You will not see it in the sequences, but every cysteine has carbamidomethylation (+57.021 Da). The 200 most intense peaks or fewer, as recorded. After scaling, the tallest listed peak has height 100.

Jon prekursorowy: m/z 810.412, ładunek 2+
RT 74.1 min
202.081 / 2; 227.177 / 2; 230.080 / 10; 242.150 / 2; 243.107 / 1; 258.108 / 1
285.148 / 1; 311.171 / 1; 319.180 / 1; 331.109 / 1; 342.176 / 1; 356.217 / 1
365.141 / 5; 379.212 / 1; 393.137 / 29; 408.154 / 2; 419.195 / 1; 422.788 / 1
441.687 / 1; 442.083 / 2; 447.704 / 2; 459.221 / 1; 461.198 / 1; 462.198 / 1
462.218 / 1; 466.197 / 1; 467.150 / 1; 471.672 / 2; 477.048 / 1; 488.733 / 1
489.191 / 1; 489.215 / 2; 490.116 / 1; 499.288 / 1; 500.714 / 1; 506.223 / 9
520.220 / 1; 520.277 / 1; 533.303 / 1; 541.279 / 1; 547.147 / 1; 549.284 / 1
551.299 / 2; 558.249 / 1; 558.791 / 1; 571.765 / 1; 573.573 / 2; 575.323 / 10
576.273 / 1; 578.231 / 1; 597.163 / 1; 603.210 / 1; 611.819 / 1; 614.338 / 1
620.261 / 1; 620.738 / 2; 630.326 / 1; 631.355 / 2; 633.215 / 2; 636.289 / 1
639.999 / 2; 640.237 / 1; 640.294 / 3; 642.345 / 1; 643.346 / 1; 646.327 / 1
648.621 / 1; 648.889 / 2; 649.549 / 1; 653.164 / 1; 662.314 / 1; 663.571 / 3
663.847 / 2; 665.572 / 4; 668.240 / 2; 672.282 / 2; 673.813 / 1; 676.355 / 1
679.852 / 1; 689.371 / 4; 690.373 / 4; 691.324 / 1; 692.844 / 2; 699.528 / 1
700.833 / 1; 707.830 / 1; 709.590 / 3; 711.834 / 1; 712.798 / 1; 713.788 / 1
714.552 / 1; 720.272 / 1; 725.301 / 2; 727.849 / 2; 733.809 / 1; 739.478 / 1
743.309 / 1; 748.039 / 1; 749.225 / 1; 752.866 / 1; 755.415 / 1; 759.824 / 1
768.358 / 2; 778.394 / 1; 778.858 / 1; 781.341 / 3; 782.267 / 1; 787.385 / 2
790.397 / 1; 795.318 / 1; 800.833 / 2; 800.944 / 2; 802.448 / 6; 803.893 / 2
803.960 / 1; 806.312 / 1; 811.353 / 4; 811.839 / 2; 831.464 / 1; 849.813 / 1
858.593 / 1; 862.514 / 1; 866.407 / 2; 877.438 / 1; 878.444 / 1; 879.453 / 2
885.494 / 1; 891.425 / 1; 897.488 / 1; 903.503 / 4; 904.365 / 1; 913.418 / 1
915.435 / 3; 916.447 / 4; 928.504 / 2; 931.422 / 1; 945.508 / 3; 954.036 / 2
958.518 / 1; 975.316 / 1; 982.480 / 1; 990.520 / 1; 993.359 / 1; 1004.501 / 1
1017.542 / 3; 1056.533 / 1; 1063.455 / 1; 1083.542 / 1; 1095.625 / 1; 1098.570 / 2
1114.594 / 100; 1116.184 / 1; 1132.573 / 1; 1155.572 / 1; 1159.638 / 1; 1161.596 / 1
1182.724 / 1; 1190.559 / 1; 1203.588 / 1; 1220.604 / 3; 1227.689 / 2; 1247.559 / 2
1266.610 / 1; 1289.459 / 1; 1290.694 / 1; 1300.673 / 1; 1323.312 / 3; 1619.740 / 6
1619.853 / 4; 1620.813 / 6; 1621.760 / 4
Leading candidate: DNYIPNTLNPVFGR
Match confidence: 99%
Modifications: none; Elemental formula: C73H110N20O22; Theoretical neutral mass: 1618.8104 Da; Matched intensity: 45%; Measured neutral mass: 1618.809 Da; Residues whose order the peaks leave open: D1-N2, P10-V11, F12-R14
Fragment ions:
202.08,a(2)
230.08,b(2)
311.17,NPV internal
365.14,a(3)
379.21,y(3)
393.14,b(3)
489.19,b(4)-NH3
506.22,b(4)
549.28,y(10)-NH3++
575.32,y(5)
614.34,y(11)++
689.37,y(6)
690.37,y(6) isotope
802.45,y(7)
885.49,y(8)-H2O
903.50,y(8)
1017.54,y(9)
1114.59,y(10)
1227.69,y(11)

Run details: The analysed material came from Bos taurus. Sample details: strain: Holstein (donor dams); material: pooled embryos; setting: developed in vivo; time: blastocyst. The peptides result from digestion with trypsin. The instrument used was timsTOF Pro.